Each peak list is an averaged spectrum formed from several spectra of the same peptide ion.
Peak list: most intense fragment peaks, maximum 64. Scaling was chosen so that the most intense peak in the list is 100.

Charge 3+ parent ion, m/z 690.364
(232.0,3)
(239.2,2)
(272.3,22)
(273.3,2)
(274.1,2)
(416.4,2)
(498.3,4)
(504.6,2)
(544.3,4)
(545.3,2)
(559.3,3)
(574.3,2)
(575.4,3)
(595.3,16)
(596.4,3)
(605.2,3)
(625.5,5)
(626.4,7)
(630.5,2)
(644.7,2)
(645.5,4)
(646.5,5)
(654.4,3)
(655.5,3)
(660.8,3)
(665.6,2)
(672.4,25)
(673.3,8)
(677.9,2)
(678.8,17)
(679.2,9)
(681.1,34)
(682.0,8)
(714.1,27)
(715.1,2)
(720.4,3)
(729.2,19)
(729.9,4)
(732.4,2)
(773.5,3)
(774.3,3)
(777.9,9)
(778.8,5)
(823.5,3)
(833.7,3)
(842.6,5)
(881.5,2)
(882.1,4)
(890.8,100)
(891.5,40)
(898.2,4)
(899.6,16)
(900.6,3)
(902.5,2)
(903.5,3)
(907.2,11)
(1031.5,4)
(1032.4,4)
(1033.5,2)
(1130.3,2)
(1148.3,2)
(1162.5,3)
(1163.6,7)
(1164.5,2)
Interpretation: QKEEKPPTLTGQHPPEPR
Confidence: secure
Modified residues: none
Molecular formula: C90H145N27O29
Theoretical neutral mass: 2068.0702 Da
Cleavages seen: 6 of 17
Protein match: Extracellular matrix protein 1 (Ecm1, Q62894)
Residues: 149-166
Stretches of unproven order: Q1-K2, E3-K5, P7-Q12, P14-E16, P17-R18
Annotated peaks:
(232.0,3) [?]
(239.2,2) [?]
(272.3,22) [y2]
(273.3,2) [?]
(274.1,2) [?]
(416.4,2) [?]
(498.3,4) [?]
(504.6,2) [?]
(544.3,4) [?]
(545.3,2) [?]
(559.3,3) [?]
(574.3,2) [?]
(575.4,3) [?]
(595.3,16) [y5]
(596.4,3) [y5 isotope]
(605.2,3) [?]
(625.5,5) [?]
(626.4,7) [?]
(630.5,2) [?]
(644.7,2) [?]
(645.5,4) [?]
(646.5,5) [?]
(654.4,3) [?]
(655.5,3) [?]
(660.8,3) [?]
(665.6,2) [y12 2+]
(672.4,25) [?]
(673.3,8) [?]
(677.9,2) [?]
(678.8,17) [?]
(679.2,9) [?]
(681.1,34) [?]
(682.0,8) [?]
(714.1,27) [y13 2+]
(715.1,2) [?]
(720.4,3) [?]
(729.2,19) [b13-H2O 2+]
(729.9,4) [?]
(732.4,2) [y6]
(773.5,3) [?]
(774.3,3) [?]
(777.9,9) [?]
(778.8,5) [?]
(823.5,3) [?]
(833.7,3) [?]
(842.6,5) [?]
(881.5,2) [?]
(882.1,4) [?]
(890.8,100) [b16-H2O 2+]
(891.5,40) [?]
(898.2,4) [?]
(899.6,16) [b16 2+]
(900.6,3) [?]
(902.5,2) [?]
(903.5,3) [?]
(907.2,11) [y16 2+]
(1031.5,4) [?]
(1032.4,4) [?]
(1033.5,2) [?]
(1130.3,2) [?]
(1148.3,2) [?]
(1162.5,3) [?]
(1163.6,7) [?]
(1164.5,2) [?]

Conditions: Biological source: Rattus norvegicus. Fragmentation by CID. Fragments were measured at unit resolution, so match them within 0.5 m/z.